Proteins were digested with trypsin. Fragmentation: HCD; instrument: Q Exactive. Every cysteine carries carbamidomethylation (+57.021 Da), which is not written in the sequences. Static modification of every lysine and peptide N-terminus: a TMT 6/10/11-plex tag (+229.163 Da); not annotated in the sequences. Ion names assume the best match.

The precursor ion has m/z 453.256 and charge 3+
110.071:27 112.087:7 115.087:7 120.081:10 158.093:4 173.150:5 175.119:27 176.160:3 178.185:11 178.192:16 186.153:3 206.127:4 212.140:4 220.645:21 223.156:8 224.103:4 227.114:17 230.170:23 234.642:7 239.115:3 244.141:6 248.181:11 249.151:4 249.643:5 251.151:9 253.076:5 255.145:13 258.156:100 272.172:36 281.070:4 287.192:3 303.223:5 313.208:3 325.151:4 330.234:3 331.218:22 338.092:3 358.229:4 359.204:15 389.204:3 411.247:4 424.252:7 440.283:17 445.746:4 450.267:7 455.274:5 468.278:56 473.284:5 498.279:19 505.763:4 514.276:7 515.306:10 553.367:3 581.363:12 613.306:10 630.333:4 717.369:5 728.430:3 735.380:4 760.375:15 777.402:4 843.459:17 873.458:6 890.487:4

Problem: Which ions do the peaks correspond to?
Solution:
- y(1), 175.119
- y(2), 272.172
- y(4), 515.306
- y(4)(2+), 258.156
- y(5), 630.333
- y(6), 777.402
- y(6)(2+), 389.204
- y(7), 890.487
- y(7)(2+), 445.746
- y(8)(2+), 514.276
- b(1), 331.218
- b(2), 468.278
- b(2)(2+), 234.642
- b(3), 581.363
- b(4), 728.430
- b(5), 843.459
- y(1)-NH3, 158.093
- y(2)-NH3, 255.145
- y(3)-NH3, 411.247
- y(3)-NH3(2+), 206.127
- y(4)-NH3, 498.279
- y(4)-H2O(2+), 249.151
- y(4)-NH3(2+), 249.643
- y(5)-NH3, 613.306
- y(6)-NH3, 760.375
- y(7)-NH3, 873.458
- y(8)-NH3(2+), 505.763
- b(2)-H2O, 450.267
- a(1), 303.223
- a(2), 440.283
- a(3), 553.367
- internal HL-CO, 223.156
- internal SR, 244.141
- internal HL, 251.151
- imm. H, 110.071
- imm. R-NH3, 112.087
- imm. F, 120.081
- whole tag, 230.170

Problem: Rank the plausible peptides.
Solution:
#1 THLFDSRPR, probability 99%

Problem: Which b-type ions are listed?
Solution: b1, b2, b3, b4 and b5.

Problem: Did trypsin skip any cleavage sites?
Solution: There are none.

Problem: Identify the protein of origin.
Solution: Peroxidasin homolog (PXDN, Q92626), residues 644 to 652.